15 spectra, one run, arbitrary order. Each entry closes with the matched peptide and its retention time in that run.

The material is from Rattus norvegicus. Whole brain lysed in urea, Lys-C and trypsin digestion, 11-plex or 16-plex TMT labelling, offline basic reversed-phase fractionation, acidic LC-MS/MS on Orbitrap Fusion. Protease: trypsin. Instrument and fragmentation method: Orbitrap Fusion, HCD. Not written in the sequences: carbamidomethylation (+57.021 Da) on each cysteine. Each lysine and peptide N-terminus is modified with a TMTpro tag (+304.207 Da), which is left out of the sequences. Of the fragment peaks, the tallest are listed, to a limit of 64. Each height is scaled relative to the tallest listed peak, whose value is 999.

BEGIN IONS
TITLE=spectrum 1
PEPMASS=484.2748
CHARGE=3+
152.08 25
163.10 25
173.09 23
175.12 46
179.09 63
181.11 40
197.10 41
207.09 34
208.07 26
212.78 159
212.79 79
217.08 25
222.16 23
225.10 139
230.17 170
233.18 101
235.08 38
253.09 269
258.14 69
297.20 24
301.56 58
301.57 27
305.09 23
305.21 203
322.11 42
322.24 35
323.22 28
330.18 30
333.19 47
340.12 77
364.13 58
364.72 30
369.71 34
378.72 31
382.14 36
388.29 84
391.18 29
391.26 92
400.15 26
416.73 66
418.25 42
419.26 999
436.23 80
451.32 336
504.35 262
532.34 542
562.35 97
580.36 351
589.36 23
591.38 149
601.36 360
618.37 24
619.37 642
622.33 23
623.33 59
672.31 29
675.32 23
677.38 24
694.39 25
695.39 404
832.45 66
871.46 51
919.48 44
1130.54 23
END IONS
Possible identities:
* NLSHDEK - 99%
Matched peaks:
SH-CO internal: 197.10
SH-H2O internal: 207.09
SH internal: 225.10
HD internal: 253.09
cleaved tag: 305.21
SHD-H2O internal: 322.11
SHD internal: 340.12
HDE-H2O internal: 364.13
b4-H2O 2+: 369.71
b4 2+: 378.72
HDE internal: 382.14
a1: 391.26
y4 2+: 416.73
b1: 419.26
b5 2+: 436.23
y1: 451.32
a2: 504.35
b2: 532.34
y2-H2O: 562.35
y2: 580.36
a3: 591.38
b3-H2O: 601.36
b3: 619.37
y3-H2O: 677.38
y3: 695.39
y4: 832.45
b5: 871.46
y5: 919.48
tR = 11.1 min

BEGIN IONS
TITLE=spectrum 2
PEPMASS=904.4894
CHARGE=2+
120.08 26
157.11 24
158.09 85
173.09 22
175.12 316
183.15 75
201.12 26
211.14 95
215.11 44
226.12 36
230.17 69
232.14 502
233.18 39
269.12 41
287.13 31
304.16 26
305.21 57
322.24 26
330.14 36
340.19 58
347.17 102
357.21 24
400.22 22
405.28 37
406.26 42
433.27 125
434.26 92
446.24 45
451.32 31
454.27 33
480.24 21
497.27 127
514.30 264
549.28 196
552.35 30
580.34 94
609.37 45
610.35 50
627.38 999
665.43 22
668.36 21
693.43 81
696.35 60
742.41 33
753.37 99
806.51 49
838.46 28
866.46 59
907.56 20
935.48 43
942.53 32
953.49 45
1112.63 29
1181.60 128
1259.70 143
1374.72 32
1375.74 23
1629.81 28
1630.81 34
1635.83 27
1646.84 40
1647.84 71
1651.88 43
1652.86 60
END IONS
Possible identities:
* EDFGLSIDIPLER - 99%
Matched peaks:
Imm-F: 120.08
y1-H2O: 157.11
y1-NH3: 158.09
y1: 175.12
IP-CO internal: 183.15
LS internal: 201.12
IP internal: 211.14
y2-NH3: 287.13
y2: 304.16
cleaved tag: 305.21
PLE internal: 340.19
y3-NH3: 400.22
a1: 406.26
b1: 434.26
y4-NH3: 497.27
y4: 514.30
b2: 549.28
y5-H2O: 609.37
y5-NH3: 610.35
y5: 627.38
a3: 668.36
b3: 696.35
y6: 742.41
b4: 753.37
y7-NH3: 838.46
b5: 866.46
b6-H2O: 935.48
y8: 942.53
b6: 953.49
y10: 1112.63
b8: 1181.60
y11: 1259.70
y12: 1374.72
tR = 82.1 min

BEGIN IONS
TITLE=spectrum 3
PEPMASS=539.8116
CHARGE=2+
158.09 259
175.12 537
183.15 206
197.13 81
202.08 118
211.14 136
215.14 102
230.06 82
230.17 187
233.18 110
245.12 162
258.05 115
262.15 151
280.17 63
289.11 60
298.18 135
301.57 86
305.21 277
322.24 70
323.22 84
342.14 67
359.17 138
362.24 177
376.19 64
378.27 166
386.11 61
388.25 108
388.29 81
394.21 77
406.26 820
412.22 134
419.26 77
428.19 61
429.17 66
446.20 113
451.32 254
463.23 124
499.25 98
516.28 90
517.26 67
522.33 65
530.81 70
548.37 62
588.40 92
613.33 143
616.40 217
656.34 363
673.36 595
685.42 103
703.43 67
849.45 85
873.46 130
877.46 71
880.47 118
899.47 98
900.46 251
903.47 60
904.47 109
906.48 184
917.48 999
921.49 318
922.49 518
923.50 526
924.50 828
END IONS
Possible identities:
* TPLSNSR - 98%
Matched peaks:
y1-NH3: 158.09
y1: 175.12
y2-NH3: 245.12
y2: 262.15
PLS-H2O internal: 280.17
SNS internal: 289.11
PLS internal: 298.18
cleaved tag: 305.21
y3-NH3: 359.17
y3: 376.19
a1: 378.27
b1: 406.26
PLSN internal: 412.22
y4-NH3: 446.20
y4: 463.23
PLSNS internal: 499.25
precursor-H2O 2+: 530.81
a3: 588.40
b3: 616.40
y6-NH3: 656.34
y6: 673.36
b4-H2O: 685.42
b4: 703.43
tR = 12.1 min

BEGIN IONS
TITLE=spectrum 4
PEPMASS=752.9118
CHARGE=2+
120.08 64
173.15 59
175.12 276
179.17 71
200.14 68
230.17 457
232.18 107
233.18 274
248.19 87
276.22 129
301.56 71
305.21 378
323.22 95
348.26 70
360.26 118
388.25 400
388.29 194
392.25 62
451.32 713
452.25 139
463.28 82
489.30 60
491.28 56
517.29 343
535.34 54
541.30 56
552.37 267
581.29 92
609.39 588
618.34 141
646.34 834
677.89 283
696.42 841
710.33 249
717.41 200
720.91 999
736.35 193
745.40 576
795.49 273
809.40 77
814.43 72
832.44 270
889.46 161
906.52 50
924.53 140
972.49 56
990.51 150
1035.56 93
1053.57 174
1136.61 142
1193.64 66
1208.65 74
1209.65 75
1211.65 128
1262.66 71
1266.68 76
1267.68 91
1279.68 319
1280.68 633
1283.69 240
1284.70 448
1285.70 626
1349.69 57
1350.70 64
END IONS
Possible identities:
* M(ox)EEVSGTK - 99%
Matched peaks:
cleaved tag: 305.21
y1: 451.32
b1: 452.25
b2-CH4SO: 517.29
y2-NH3: 535.34
y2: 552.37
b2: 581.29
y3: 609.39
b3-CH4SO: 646.34
y4: 696.42
b3: 710.33
precursor-CH4SO 2+: 720.91
b4-CH4SO: 745.40
y5: 795.49
b4: 809.40
b5-CH4SO: 832.44
b6-CH4SO: 889.46
y6-H2O: 906.52
y6: 924.53
b7-CH4SO: 990.51
y7-H2O: 1035.56
y7: 1053.57
tR = 14.2 min

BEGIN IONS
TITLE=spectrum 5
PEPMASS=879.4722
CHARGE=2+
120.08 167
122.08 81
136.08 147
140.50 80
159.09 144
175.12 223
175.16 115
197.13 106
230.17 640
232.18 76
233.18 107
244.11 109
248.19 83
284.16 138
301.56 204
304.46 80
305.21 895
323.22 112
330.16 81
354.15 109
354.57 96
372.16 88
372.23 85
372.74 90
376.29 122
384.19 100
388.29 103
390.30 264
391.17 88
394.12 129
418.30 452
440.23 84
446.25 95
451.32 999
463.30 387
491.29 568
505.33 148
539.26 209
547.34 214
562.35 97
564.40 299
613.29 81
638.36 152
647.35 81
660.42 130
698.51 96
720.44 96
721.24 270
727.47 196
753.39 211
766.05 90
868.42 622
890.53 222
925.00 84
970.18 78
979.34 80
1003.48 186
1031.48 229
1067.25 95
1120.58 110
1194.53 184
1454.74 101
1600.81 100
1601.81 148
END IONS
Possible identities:
* WFDDYYLK - 99%
Matched peaks:
Imm-F: 120.08
Imm-Y: 136.08
Imm-W: 159.09
cleaved tag: 305.21
DDY internal: 394.12
y1: 451.32
a1: 463.30
b1: 491.29
y2: 564.40
b2: 638.36
y3: 727.47
b3: 753.39
b4: 868.42
y4: 890.53
a5: 1003.48
b5: 1031.48
y6: 1120.58
b6: 1194.53
tR = 76.2 min

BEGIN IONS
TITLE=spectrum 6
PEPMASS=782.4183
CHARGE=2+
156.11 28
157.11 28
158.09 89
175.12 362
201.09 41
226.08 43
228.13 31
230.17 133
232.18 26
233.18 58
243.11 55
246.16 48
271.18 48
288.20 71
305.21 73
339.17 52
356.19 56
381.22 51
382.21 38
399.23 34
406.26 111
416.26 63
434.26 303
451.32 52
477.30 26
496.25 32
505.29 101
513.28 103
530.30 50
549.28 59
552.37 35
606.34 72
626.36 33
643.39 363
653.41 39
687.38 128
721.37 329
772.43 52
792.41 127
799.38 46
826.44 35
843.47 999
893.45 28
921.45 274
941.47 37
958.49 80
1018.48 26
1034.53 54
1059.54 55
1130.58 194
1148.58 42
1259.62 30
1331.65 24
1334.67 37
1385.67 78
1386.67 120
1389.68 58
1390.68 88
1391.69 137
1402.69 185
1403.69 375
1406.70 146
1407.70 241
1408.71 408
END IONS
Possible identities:
* EATDAELNQLR - 99%
Matched peaks:
y1-H2O: 157.11
y1-NH3: 158.09
y1: 175.12
AE internal: 201.09
LN internal: 228.13
NQ internal: 243.11
y2-NH3: 271.18
y2: 288.20
cleaved tag: 305.21
LNQ internal: 356.19
y3-NH3: 399.23
a1: 406.26
y3: 416.26
b1: 434.26
a2: 477.30
b2: 505.29
y4-NH3: 513.28
y4: 530.30
b3: 606.34
y5-NH3: 626.36
y5: 643.39
b4: 721.37
y6: 772.43
b5: 792.41
y7-NH3: 826.44
y7: 843.47
a6: 893.45
b6: 921.45
y8-NH3: 941.47
y8: 958.49
b7: 1034.53
y9: 1059.54
y10: 1130.58
b8: 1148.58
tR = 34.2 min

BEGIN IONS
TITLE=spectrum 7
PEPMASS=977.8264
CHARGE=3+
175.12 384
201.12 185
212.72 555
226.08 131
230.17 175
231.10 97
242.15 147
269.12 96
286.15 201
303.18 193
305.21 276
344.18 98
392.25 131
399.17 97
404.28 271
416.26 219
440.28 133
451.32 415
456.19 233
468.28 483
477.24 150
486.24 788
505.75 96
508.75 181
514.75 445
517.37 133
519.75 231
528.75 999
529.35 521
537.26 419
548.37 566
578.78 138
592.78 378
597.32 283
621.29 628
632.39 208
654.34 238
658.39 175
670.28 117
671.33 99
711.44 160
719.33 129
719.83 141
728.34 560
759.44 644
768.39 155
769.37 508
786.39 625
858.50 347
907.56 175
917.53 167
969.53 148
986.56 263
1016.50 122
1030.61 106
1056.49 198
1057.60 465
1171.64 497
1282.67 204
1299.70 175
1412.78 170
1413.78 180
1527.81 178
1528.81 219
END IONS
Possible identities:
* YEGDM(ox)FGQGVDLQNAQVTELLQR - 90%
Matched peaks:
y1: 175.12
y2-NH3: 286.15
y2: 303.18
cleaved tag: 305.21
TEL internal: 344.18
y3: 416.26
a1: 440.28
b1: 468.28
y4: 529.35
b2: 597.32
b3: 654.34
y5: 658.39
y6: 759.44
b4: 769.37
y7: 858.50
y8-NH3: 969.53
y8: 986.56
b7-CH4SO: 1056.49
y9: 1057.60
y10: 1171.64
y11-NH3: 1282.67
y11: 1299.70
y12: 1412.78
y12 isotope: 1413.78
y13: 1527.81
y13 isotope: 1528.81
tR = 69.4 min

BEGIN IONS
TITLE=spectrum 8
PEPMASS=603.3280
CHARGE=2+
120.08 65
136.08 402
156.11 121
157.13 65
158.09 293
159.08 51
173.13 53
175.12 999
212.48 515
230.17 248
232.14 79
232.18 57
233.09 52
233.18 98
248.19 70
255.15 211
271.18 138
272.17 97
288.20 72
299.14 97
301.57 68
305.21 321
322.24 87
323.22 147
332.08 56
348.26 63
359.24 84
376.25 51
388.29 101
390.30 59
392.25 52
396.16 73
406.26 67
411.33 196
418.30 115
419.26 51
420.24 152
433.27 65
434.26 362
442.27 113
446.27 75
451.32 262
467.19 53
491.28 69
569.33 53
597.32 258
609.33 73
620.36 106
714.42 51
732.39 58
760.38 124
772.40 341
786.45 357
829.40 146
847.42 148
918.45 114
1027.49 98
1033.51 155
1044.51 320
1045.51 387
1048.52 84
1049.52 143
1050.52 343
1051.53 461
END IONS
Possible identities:
* EYYSALR - 99%
Matched peaks:
Imm-Y: 136.08
y1-NH3: 158.09
y1: 175.12
y2-NH3: 271.18
y2: 288.20
cleaved tag: 305.21
y3: 359.24
a1: 406.26
b1: 434.26
y4: 446.27
a2: 569.33
b2: 597.32
y5: 609.33
a3: 732.39
b3: 760.38
y6: 772.40
b4-H2O: 829.40
b4: 847.42
b5: 918.45
tR = 28.6 min

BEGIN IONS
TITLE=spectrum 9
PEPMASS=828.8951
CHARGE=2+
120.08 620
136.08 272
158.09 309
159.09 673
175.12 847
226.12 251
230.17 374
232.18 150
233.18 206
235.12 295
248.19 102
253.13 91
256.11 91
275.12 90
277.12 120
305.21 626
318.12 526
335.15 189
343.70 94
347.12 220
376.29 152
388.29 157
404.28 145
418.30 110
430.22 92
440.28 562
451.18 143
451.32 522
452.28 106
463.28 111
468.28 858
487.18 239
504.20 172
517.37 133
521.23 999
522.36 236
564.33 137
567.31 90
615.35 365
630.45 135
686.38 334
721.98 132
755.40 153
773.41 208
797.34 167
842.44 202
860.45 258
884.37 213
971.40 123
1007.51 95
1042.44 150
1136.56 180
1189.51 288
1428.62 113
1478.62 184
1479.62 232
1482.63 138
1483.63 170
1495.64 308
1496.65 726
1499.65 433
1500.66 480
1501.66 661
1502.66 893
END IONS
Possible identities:
* YFASSFEWCR - 99%
Matched peaks:
Imm-F: 120.08
Imm-Y: 136.08
y1-NH3: 158.09
Imm-W: 159.09
y1: 175.12
FE internal: 277.12
cleaved tag: 305.21
y2-NH3: 318.12
y2: 335.15
WC internal: 347.12
a1: 440.28
SSFE internal: 451.18
b1: 468.28
y3-NH3: 504.20
y3: 521.23
b2: 615.35
b3: 686.38
b4-H2O: 755.40
b4: 773.41
y5: 797.34
b5-H2O: 842.44
b5: 860.45
y6: 884.37
y7: 971.40
b6: 1007.51
y8: 1042.44
b7: 1136.56
y9: 1189.51
tR = 64.6 min

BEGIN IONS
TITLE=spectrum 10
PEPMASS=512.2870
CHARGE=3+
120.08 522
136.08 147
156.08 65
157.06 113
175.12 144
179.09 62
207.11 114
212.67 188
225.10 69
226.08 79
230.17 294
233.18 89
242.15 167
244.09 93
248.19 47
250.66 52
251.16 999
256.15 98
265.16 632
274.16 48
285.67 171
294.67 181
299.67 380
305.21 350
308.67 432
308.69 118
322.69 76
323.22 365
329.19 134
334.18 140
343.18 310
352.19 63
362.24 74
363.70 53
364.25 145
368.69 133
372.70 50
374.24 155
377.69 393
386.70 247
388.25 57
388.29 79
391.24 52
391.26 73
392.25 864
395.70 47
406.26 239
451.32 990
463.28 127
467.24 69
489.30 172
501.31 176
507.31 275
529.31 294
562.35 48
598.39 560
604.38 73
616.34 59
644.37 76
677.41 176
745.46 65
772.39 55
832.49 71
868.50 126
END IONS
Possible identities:
* SHSSSFFK - 99%
Matched peaks:
Imm-F: 120.08
HS internal: 225.10
b2-H2O 2+: 256.15
b2 2+: 265.16
b3-H2O 2+: 299.67
cleaved tag: 305.21
b3 2+: 308.67
b4-H2O 2+: 343.18
b4 2+: 352.19
a1: 364.25
b5-H2O 2+: 386.70
b1: 392.25
b5 2+: 395.70
y1: 451.32
a2: 501.31
b2: 529.31
y2: 598.39
b3: 616.34
y3: 745.46
b5-H2O: 772.39
y4: 832.49
tR = 26.3 min

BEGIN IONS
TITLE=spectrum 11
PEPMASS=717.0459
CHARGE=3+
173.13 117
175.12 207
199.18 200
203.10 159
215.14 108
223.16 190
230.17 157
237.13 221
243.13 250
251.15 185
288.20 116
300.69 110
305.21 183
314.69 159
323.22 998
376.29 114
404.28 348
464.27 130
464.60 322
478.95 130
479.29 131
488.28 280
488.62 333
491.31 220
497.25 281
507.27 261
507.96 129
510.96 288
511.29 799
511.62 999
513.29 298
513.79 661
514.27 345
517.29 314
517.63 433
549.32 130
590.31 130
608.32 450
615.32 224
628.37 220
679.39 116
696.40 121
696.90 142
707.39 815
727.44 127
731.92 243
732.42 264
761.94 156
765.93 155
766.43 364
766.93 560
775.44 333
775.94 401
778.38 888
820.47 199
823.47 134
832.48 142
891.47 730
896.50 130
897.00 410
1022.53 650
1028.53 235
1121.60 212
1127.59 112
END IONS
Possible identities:
* SDTVLSDVHLYTPNQR - 99%
Matched peaks:
y1: 175.12
cleaved tag: 305.21
y4-NH3: 497.25
b2: 507.27
y4: 514.27
b3-H2O: 590.31
b3: 608.32
y5: 615.32
a4: 679.39
b4: 707.39
y6: 778.38
b5: 820.47
y7: 891.47
b7: 1022.53
y8: 1028.53
b8: 1121.60
y9: 1127.59
tR = 53.4 min

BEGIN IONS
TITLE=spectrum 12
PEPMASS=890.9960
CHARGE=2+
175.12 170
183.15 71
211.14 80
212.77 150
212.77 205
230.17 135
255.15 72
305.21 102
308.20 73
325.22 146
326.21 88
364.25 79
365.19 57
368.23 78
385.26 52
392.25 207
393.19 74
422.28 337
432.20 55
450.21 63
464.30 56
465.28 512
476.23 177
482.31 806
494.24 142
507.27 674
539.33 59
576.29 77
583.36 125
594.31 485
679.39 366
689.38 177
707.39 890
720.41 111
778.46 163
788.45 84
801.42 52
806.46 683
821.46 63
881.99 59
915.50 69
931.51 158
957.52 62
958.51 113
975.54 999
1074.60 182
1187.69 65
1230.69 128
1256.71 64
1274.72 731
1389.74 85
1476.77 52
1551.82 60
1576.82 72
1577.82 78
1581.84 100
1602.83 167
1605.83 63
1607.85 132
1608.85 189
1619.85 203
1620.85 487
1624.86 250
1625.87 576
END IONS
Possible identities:
* SDSLVPGTHTPPIR - 99%
Matched peaks:
y1: 175.12
PI-CO internal: 183.15
PI internal: 211.14
cleaved tag: 305.21
PPI internal: 308.20
a1: 364.25
y3-NH3: 368.23
y3: 385.26
b1: 392.25
PGTH internal: 393.19
y4-H2O: 464.30
y4-NH3: 465.28
y4: 482.31
PGTHT internal: 494.24
b2: 507.27
b3-H2O: 576.29
y5: 583.36
b3: 594.31
a4: 679.39
b4-H2O: 689.38
b4: 707.39
y6: 720.41
a5: 778.46
b5-H2O: 788.45
b5: 806.46
y7: 821.46
precursor-H2O 2+: 881.99
y9-H2O: 957.52
y9-NH3: 958.51
y9: 975.54
y10: 1074.60
y11: 1187.69
y12-H2O: 1256.71
y12: 1274.72
y13: 1389.74
tR = 35.7 min

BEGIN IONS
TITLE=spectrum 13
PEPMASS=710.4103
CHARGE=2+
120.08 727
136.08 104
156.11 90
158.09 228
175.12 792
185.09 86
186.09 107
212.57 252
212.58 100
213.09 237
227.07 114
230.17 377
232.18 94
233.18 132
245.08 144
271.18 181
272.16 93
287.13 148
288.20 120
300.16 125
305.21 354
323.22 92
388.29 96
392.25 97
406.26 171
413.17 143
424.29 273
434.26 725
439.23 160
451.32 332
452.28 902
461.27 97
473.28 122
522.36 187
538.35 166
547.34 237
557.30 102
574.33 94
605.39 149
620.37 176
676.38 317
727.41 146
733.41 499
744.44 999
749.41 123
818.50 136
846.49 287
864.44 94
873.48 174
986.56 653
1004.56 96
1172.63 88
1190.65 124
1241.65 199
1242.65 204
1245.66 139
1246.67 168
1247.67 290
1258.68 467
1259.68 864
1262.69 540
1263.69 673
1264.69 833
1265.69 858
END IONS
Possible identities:
* ELEGLTGQLR - 99%
Matched peaks:
y1-NH3: 158.09
y1: 175.12
y2-NH3: 271.18
GLT internal: 272.16
TGQ internal: 287.13
y2: 288.20
LEG internal: 300.16
cleaved tag: 305.21
a1: 406.26
b1: 434.26
y4: 473.28
b2: 547.34
y5-NH3: 557.30
y5: 574.33
b3: 676.38
y7-NH3: 727.41
b4: 733.41
y7: 744.44
a5: 818.50
b5: 846.49
y8: 873.48
y9: 986.56
b7: 1004.56
tR = 51.6 min

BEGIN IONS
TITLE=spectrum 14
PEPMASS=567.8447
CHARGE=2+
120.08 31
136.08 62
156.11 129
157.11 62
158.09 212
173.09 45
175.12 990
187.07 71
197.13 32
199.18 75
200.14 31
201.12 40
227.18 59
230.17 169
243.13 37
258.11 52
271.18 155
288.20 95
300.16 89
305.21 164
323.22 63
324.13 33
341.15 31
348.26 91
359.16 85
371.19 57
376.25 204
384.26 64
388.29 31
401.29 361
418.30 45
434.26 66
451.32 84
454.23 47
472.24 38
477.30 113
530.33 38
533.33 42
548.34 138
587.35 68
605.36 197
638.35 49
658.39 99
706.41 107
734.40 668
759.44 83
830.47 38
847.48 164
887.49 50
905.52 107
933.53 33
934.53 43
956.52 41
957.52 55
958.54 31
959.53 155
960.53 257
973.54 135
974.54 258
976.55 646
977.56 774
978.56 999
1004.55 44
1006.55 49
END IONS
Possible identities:
* ATAGELLR - 99%
Matched peaks:
y1-H2O: 157.11
y1-NH3: 158.09
y1: 175.12
AGE internal: 258.11
y2-NH3: 271.18
y2: 288.20
GEL internal: 300.16
cleaved tag: 305.21
a1: 348.26
TAGE internal: 359.16
AGEL internal: 371.19
b1: 376.25
y3-NH3: 384.26
y3: 401.29
b2: 477.30
y4: 530.33
b3: 548.34
y5: 587.35
b4: 605.36
y6: 658.39
a5: 706.41
b5: 734.40
y7: 759.44
b6: 847.48
tR = 31.0 min

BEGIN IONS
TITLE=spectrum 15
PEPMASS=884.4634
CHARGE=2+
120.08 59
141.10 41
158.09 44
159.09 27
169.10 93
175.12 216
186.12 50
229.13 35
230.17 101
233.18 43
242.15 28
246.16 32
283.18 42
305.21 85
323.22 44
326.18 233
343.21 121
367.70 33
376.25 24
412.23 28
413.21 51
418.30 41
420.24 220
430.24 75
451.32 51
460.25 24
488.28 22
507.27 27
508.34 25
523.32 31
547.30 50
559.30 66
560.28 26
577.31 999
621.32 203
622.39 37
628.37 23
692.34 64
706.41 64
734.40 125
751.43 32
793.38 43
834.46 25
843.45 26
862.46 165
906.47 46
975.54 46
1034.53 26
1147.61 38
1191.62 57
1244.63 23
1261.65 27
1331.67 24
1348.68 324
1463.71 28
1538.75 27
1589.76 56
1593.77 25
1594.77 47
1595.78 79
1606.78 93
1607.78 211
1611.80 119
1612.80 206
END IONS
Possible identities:
* DSNLQLTDFSPAR - 99%
Matched peaks:
Imm-F: 120.08
PA-CO internal: 141.10
y1-NH3: 158.09
PA internal: 169.10
y1: 175.12
y2-NH3: 229.13
LQ internal: 242.15
y2: 246.16
cleaved tag: 305.21
y3-NH3: 326.18
y3: 343.21
y4-H2O: 412.23
y4-NH3: 413.21
b1: 420.24
y4: 430.24
b2: 507.27
y5-H2O: 559.30
y5-NH3: 560.28
y5: 577.31
b3: 621.32
y6: 692.34
a4: 706.41
b4: 734.40
y7: 793.38
a5: 834.46
b5: 862.46
y8: 906.47
b6: 975.54
y9: 1034.53
y10: 1147.61
b8: 1191.62
y11-NH3: 1244.63
y11: 1261.65
y12-NH3: 1331.67
y12: 1348.68
tR = 53.6 min